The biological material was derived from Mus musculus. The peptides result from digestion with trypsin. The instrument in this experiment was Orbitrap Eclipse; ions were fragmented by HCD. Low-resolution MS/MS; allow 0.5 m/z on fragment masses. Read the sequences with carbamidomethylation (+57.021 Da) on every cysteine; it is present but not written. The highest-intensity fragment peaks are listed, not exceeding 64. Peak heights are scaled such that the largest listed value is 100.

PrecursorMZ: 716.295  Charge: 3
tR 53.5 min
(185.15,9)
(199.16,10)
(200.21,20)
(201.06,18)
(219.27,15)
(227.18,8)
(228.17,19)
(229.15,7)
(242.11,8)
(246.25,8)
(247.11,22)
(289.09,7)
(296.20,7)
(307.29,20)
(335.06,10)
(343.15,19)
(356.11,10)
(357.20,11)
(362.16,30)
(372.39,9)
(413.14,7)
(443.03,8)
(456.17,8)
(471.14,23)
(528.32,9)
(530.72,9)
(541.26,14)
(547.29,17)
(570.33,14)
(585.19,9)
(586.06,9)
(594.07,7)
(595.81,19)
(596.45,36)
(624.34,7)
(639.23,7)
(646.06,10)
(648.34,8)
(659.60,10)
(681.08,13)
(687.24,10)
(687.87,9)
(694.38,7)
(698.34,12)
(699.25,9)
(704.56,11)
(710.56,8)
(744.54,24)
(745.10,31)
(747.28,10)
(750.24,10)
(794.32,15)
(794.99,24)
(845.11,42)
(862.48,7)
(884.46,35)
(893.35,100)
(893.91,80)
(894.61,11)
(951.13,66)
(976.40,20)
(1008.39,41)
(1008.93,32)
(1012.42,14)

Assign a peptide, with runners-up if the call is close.
MDDPTVDWSSERYEECK
Confidence: 0.99

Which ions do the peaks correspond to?
m/z 247.11: b2
m/z 289.09: y2-H2O
m/z 307.29: y2
m/z 362.16: b3
m/z 443.03: y6 2+
m/z 547.29: y4-H2O
m/z 687.24: y10 2+
m/z 745.10: y11 2+
m/z 794.32: y12 2+
m/z 845.11: y13 2+
m/z 884.46: y6
m/z 893.35: y14 2+
m/z 951.13: y15 2+
m/z 1008.39: y16 2+

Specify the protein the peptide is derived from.
Eukaryotic peptide chain release factor GTP-binding subunit ERF3B (Gspt2, Q149F3), residues 355 to 371.